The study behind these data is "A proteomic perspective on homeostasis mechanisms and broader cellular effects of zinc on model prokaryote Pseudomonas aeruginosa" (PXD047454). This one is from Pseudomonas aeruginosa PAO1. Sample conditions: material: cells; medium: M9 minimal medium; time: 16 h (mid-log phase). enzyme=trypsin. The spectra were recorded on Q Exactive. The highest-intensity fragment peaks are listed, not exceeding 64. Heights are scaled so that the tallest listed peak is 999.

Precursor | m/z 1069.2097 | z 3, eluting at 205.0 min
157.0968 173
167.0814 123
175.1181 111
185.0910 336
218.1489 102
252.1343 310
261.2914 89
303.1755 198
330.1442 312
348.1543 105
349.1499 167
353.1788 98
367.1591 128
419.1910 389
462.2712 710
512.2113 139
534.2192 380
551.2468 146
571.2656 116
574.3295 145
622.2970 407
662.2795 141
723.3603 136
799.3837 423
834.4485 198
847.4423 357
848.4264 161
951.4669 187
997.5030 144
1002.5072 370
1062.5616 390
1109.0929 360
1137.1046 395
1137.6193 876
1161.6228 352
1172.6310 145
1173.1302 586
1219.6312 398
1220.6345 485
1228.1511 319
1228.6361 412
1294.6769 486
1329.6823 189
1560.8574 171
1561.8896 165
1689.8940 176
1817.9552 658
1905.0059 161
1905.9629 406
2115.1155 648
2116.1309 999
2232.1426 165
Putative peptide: EAPSYADQAGGNELLETGIKVIDLVC[+57.0215]PFAK
Confidence in the match: strong, 90%
Alternatives: none
Precursor error: +1.9 ppm; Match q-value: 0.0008; Neutral mass: 3204.607 Da; Order not fixed by the main ion series: E1-A2, P3-Y5, A6-Q8, G10-L15, T17-K20, I22-D23, L24-V25, P27-F28, A29-K30
Interpreted peaks: y2 (218.15), internal PSY-H2O (330.14), internal PSY (348.15), b4-H2O (367.16), internal APSY (419.19), y4 (462.27), internal PSYAD (534.22), y5 (622.30), y7 (834.45), y28³⁺ (1002.51), y9 (1062.56), y21²⁺ (1137.10), y10 (1161.62), y22²⁺ (1172.63), y23-NH3²⁺ (1228.15), y25²⁺ (1329.68), y14 (1560.86), y15 (1689.89)